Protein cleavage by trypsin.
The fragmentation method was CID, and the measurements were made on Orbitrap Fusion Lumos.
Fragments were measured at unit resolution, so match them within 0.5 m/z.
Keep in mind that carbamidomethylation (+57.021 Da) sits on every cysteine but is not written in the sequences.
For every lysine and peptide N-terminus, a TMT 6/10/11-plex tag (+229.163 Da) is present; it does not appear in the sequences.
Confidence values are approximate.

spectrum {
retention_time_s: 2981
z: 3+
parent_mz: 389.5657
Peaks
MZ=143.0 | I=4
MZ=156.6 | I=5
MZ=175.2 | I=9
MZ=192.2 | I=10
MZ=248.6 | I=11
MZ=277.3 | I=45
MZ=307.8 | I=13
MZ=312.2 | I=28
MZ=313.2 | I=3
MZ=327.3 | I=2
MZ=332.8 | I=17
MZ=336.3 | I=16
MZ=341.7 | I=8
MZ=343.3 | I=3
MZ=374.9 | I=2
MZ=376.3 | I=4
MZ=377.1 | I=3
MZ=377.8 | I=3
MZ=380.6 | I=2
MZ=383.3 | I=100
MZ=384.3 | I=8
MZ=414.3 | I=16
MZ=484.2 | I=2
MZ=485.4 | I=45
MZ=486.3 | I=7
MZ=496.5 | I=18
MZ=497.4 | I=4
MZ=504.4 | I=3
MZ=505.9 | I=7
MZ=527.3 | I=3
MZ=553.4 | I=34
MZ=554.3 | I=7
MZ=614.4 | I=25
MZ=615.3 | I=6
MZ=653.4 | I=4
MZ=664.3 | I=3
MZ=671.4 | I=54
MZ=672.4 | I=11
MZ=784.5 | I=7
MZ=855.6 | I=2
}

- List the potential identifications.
  * LAAEGLAHR, 99%

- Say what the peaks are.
  175.2 y1 | 312.2 y2 | 156.6 y2++ | 383.3 y3 | 192.2 y3++ | 248.6 y4++ | 553.4 y5 | 277.3 y5++ | 341.7 y6++ | 343.3 b1 | 414.3 b2 | 485.4 b3 | 614.4 b4 | 307.8 b4++ | 671.4 b5 | 336.3 b5++ | 784.5 b6 | 855.6 b7 | 664.3 y6-H2O | 332.8 y6-H2O++ | 653.4 b5-H2O | 327.3 b5-H2O++ | 496.5 y4 or b8++ | 384.3 y3 13C | 486.3 b3 13C | 554.3 y5 13C | 615.3 b4 13C | 672.4 b5 13C